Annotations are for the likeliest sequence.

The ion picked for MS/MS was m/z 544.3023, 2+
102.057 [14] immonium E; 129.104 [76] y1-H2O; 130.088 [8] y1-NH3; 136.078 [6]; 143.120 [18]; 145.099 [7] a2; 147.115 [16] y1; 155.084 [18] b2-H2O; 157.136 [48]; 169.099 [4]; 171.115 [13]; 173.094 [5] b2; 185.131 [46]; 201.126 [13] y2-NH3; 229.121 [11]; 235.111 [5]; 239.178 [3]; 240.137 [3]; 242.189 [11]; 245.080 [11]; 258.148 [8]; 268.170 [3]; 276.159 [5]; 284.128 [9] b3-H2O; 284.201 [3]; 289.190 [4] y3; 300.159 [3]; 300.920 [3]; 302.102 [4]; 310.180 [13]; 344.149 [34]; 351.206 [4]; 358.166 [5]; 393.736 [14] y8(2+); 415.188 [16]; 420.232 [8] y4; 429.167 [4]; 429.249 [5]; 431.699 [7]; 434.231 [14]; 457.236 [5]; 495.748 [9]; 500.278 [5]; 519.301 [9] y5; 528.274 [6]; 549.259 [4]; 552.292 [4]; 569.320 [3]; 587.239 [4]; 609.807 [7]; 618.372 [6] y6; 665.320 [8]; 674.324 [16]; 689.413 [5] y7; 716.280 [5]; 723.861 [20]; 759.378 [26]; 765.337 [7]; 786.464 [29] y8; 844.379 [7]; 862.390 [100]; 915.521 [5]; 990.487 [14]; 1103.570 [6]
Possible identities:
1. ATEPAVVMAAK 99%
Formula: C47H82N12O15S | Theoretical neutral mass: 1086.5743 Da | Precursor mass error: +14.4 ppm | Bonds covered: 8 of 10 | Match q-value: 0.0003
Probably co-isolated: IAVEDLKPSEDSAEK, charge 3, m/z 544.28; its peaks: b2 185.131, y2 276.159, b3 284.201, y4 434.231, b5 528.274, y5 549.259, y7 765.337, y8 862.390, y9 990.487, y10 1103.570

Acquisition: Digestion: trypsin. MS2 spectra: HCD, acquired on Q Exactive HF-X.